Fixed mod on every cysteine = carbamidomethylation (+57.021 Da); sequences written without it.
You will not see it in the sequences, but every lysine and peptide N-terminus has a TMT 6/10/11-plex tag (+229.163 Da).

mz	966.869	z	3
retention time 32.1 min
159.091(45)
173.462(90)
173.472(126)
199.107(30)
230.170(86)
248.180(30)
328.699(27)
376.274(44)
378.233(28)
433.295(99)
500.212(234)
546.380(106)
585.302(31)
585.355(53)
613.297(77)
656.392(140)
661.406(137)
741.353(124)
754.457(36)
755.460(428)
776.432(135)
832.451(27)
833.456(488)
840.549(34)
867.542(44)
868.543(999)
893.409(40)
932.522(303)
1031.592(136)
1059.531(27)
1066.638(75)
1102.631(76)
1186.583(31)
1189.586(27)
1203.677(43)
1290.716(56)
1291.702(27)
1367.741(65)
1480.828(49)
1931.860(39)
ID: AGQVAVIPTWDLQSTAVVGN[Deamidated]DLGK
Confidence: 99%
Modifications: deamidation on N20; Theoretical neutral mass: 2897.5904 Da; Share of listed intensity explained: 87%; Bond coverage: 18 of 23; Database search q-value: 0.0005; Source protein: Hydrolase-like protein (CTHT_0049390, G0SB94); Residues: 28-51; Species: Chaetomium thermophilum; Observed mass: 2897.585 Da; Order not shown by the fragments: A1-V4, P8-T9, W10-D11
Peak identities: 376.274 = y1, 433.295 = y2, 546.380 = y3, 661.406 = y4, 776.432 = y5, 833.456 = y6, 932.522 = y7, 1031.592 = y8, 1102.631 = y9, 1203.677 = y10, 1290.716 = y11, 585.355 = b4, 656.392 = b5, 755.460 = b6, 868.543 = b7, 1066.638 = b9, 1367.741 = b11, 1480.828 = b12, 840.549 = a7, 199.107 = internal-PT, 500.212 = internal-PTWD, 613.297 = internal-PTWDL, 741.353 = internal-PTWDLQ, 159.091 = immonium W, 230.170 = cleaved tag

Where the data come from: The sample under study is from Thermochaetoides thermophila. Sample details: strain: CGMCC 3.17990; material: mycelium; medium: CCM medium; time: 3 days growth; temperature: 30, 50 and 55 °C mixed in one TMT set; fraction: 4. Digestion protease: trypsin. Acquired on Q Exactive Plus with HCD.